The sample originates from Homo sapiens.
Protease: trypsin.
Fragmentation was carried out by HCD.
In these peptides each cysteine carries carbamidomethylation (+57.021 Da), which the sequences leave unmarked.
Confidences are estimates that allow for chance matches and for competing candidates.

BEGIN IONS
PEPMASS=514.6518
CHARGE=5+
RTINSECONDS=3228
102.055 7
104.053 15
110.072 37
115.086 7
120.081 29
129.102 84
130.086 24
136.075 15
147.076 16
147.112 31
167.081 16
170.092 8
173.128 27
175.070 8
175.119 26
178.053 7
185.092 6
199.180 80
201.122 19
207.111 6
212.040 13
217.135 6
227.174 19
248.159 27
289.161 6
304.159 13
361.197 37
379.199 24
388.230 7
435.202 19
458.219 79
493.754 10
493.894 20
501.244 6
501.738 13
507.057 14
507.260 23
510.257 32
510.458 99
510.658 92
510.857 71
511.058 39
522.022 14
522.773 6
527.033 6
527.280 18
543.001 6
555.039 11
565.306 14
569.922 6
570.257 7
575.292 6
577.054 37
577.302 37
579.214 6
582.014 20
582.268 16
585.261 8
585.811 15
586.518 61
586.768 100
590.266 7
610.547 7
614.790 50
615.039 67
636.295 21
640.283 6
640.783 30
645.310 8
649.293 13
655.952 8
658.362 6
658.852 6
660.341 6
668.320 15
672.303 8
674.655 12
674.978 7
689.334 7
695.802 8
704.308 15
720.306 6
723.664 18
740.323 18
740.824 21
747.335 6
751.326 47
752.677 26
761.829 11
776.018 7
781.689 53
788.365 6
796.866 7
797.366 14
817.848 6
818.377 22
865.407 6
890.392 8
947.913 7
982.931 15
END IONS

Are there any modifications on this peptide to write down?
None to report.

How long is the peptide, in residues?
22 residues.

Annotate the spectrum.
y1 +K 147.112; y2 +T 248.159; y3 +M 379.199; y6 +AAD 636.295; y7 +D 751.326; y9++ +HL 501.244; y11++ +YD 640.283; y12++ +Q 704.308; y13++ +D 761.829; y15++ +KE 890.392; y18+++ +FKN 723.664; y19+++ +S 752.677; y20+++ +S 781.689; b2 +II 227.174; b16+++ 645.310; y1-H2O 129.102; y1-NH3 130.086; y12-NH3++ 695.802; a2 199.180; immonium E 102.055; immonium M 104.053; immonium H 110.072; immonium F 120.081; immonium Y 136.075

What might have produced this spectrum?
1) IISSFKNKEDQYDHLDAADMTK: almost certain